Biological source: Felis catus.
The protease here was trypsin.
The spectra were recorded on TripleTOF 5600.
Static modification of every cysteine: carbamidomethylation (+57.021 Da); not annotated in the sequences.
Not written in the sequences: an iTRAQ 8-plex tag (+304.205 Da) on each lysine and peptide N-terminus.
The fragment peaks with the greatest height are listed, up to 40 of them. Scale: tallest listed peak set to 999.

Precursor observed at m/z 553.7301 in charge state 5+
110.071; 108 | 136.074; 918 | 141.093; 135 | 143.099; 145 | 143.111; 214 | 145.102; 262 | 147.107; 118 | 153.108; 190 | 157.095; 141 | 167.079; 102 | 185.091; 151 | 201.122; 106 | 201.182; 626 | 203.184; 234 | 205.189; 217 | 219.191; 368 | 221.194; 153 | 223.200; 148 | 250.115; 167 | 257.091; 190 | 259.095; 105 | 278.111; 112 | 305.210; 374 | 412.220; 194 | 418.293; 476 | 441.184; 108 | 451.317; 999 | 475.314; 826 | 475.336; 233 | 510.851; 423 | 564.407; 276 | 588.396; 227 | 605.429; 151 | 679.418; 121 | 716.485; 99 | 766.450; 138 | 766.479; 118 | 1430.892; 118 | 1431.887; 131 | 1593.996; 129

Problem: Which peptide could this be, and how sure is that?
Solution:
#1 LGIKPSINYYQISDIK, probability 0.99

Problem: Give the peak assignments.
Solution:
451.317: y1
564.407: y2
679.418: y3
766.450: y4
418.293: b1
475.314: b2
588.396: b3
510.851: b4(2+)
1431.887: b8
157.095: internal PS-CO
167.079: internal PS-H2O
185.091: internal PS
201.122: internal SI
250.115: internal NY-CO
278.111: internal NY
136.074: immonium Y
305.210: intact tag

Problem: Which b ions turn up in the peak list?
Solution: b1, b2, b3, b4 and b8.

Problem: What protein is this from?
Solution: Ribonuclease T2 (RNASET2, A0ABI7YUC1), residues 181 to 196.

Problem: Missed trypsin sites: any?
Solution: Zero.

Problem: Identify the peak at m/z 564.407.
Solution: mz=564.407; ion=y2; description=the last 2 residues (IK), charge 1+